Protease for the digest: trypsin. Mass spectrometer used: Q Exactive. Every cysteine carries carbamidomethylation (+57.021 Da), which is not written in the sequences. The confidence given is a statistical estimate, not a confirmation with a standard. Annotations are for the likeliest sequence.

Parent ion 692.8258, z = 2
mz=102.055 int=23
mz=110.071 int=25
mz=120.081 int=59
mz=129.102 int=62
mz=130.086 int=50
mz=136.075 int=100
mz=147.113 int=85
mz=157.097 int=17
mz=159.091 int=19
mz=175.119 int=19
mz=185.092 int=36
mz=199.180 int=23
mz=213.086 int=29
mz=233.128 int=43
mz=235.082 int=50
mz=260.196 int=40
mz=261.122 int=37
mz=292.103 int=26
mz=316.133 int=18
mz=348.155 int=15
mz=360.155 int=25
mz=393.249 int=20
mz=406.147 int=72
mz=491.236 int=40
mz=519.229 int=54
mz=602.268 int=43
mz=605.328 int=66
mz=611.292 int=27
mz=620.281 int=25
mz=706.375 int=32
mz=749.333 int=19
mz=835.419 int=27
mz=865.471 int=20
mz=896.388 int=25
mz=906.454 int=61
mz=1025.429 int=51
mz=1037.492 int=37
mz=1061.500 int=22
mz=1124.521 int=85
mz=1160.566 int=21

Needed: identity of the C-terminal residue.
It is lysine (K).

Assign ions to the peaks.
147.113 y(1) | 393.249 y(3) | 605.328 y(5) | 706.375 y(6) | 835.419 y(7) | 906.454 y(8) | 1037.492 y(9) | 1124.521 y(10) | 611.292 y(11)++ | 261.122 b(2) | 348.155 b(3) | 129.102 y(1)-H2O | 130.086 y(1)-NH3 | 233.128 a(2) | 157.097 internal PS-CO | 185.092 internal PS | 213.086 internal PD | 316.133 internal PSM | 360.155 internal PDF | 102.055 Imm-E | 120.081 Imm-F | 136.075 Imm-Y

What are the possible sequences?
YPSMAETPDFVK (very strong, 99%)

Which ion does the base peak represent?
Ion Imm-Y is the peak at m/z 136.075: the immonium ion of tyrosine.

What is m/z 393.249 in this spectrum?
The identity of the m/z 393.249 peak is y(3): the last 3 residues (FVK), charge 1+.

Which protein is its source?
Uncharacterized protein (MEDL_57897, A0A8S3UKT8), residues 109 to 120 (shared; other genes: 1).

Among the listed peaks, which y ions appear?
y1, y3, y5, y6, y7, y8, y9, y10 and y11.